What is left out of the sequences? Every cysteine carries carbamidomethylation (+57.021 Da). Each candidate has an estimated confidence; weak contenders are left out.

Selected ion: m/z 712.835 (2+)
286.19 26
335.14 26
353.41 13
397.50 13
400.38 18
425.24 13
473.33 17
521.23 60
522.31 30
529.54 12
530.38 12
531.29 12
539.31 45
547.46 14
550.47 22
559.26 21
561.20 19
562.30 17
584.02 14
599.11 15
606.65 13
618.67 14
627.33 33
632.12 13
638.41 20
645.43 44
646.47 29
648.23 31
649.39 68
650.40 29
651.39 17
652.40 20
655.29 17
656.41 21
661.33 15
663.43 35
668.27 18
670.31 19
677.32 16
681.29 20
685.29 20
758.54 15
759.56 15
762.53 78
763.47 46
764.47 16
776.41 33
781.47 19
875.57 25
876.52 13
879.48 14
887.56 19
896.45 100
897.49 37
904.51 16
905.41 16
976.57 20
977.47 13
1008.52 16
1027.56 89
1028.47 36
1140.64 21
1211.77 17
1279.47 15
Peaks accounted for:
m/z 335.14: y2
m/z 521.23: y3
m/z 550.47: b5
m/z 645.43: b6-H2O
m/z 649.39: y4
m/z 650.40: y4 13C
m/z 663.43: b6
m/z 758.54: b7-H2O
m/z 762.53: y5
m/z 763.47: y5 13C
m/z 776.41: b7
m/z 875.57: y6
m/z 876.52: y6 13C
m/z 887.56: b8-NH3
m/z 904.51: b8
m/z 976.57: y7
m/z 977.47: y7 13C
Proposed sequence: GDFETILQWCR (99%)
Mods: only the fixed ones

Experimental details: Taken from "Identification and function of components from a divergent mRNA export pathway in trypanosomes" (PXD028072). The biological material was derived from Trypanosoma cruzi Dm28c. Experimental condition: strain: Dm28c; genotype: wild type. Protein cleavage by trypsin. Measurements were performed with LTQ Orbitrap XL ETD as the instrument. The fragment scans are low resolution (about ±0.5 m/z).